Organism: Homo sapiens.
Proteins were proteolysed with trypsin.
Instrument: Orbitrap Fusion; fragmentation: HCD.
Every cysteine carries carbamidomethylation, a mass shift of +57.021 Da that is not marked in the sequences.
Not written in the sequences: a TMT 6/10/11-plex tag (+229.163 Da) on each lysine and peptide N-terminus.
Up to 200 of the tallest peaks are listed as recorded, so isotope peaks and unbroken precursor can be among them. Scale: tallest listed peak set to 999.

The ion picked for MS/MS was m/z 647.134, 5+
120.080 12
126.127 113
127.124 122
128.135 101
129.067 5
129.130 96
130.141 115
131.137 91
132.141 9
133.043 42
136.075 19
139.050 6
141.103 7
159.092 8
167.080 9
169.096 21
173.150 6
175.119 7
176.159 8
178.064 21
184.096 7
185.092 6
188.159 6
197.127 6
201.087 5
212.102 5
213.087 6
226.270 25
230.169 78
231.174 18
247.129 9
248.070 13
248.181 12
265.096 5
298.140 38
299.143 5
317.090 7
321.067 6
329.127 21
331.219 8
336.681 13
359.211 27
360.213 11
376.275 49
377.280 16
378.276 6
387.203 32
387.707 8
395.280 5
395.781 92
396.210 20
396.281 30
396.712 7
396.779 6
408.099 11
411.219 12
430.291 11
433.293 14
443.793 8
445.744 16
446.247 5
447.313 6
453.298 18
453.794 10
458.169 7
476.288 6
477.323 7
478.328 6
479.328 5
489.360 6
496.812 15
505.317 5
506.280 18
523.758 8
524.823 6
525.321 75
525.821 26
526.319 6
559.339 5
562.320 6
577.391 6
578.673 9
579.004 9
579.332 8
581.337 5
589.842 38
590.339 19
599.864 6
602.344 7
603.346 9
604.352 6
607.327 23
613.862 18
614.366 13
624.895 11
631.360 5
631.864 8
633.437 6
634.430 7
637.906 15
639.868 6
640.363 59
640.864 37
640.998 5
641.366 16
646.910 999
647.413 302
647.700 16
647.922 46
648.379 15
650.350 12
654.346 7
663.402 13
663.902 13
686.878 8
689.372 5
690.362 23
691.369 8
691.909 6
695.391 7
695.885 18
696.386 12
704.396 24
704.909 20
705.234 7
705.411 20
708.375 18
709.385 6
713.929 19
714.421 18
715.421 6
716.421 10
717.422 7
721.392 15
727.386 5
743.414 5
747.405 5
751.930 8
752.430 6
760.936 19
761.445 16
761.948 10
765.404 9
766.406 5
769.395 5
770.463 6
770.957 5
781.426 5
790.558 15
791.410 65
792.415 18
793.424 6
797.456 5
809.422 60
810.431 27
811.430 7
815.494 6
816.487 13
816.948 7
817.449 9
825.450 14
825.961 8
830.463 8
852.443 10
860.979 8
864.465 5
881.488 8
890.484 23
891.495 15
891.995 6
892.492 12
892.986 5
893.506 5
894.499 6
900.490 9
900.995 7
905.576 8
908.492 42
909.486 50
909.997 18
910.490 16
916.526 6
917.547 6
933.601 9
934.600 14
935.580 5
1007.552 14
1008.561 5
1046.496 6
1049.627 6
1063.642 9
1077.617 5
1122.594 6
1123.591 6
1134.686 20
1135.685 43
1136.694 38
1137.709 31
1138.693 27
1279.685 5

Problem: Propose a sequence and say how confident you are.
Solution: EFTTTVVSCCPAELQTEGSN[Deamidated]GKK 99%

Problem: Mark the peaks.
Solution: immonium F 120.08; reporter ion 126.13; reporter ion 127.12; reporter ion 128.14; reporter ion 129.13; reporter ion 130.14; reporter ion 131.14; reporter ion isotope 132.14; immonium C(cam) 133.04; internal-PA-CO 141.10; internal-PA 169.10; internal-AE 201.09; tag ion 230.17; tag ion isotope 231.17; internal-SC 248.07; internal-PAE 298.14; internal-PAE isotope 299.14; internal-CC 321.07; internal-CPA 329.13; a1 331.22; b1 359.21; b1 isotope 360.21; y1 376.28; y1 isotope 377.28; y3 2+ 395.78; y3 2+ isotope 396.28; internal-SCC 408.10; y4 2+ 453.30; internal-CPAE 458.17; y5 2+ 496.81; b2 506.28; y6 2+ 525.32; y6 2+ isotope 525.82; y6 2+ 2nd isotope 526.32; y7 2+ 589.84; y7 2+ isotope 590.34; b3 607.33; y8-H2O 2+ 631.36; y8 2+ 640.36; y8 2+ isotope 640.86; y8 2+ 2nd isotope 641.37; b4-H2O 690.36; b4-H2O isotope 691.37; y9-H2O 2+ 695.39; y9-NH3 2+ 695.89; y9-NH3 2+ isotope 696.39; y9 2+ 704.40; b4 708.38; b4 isotope 709.39; y10-H2O 2+ 751.93; y10-H2O 2+ isotope 752.43; y10 2+ 760.94; a5 781.43; y3 790.56; b5-H2O 791.41; b5-H2O isotope 792.42; b5-H2O 2nd isotope 793.42; b5 809.42; b5 isotope 810.43; b5 2nd isotope 811.43; y11-NH3 2+ 816.95; y11-NH3 2+ isotope 817.45; y11 2+ 825.45; y12 2+ 860.98; b6-H2O 890.48; b6-H2O isotope 891.50; b6-H2O 2nd isotope 892.49; y13-H2O 2+ 900.49; y13-H2O 2+ isotope 901.00; y4 905.58; b6 908.49; b7 1007.55; b7 isotope 1008.56; y6 1049.63

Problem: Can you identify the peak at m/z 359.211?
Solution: That peak, m/z 359.211, is b1: the first residue (E), charge 1+.

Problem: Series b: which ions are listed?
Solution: b1, b2, b3, b4, b5, b6 and b7.

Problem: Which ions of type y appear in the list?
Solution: y1, y3, y4, y5, y6, y7, y8, y9, y10, y11 and y12.

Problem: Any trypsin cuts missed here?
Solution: 1, after K22.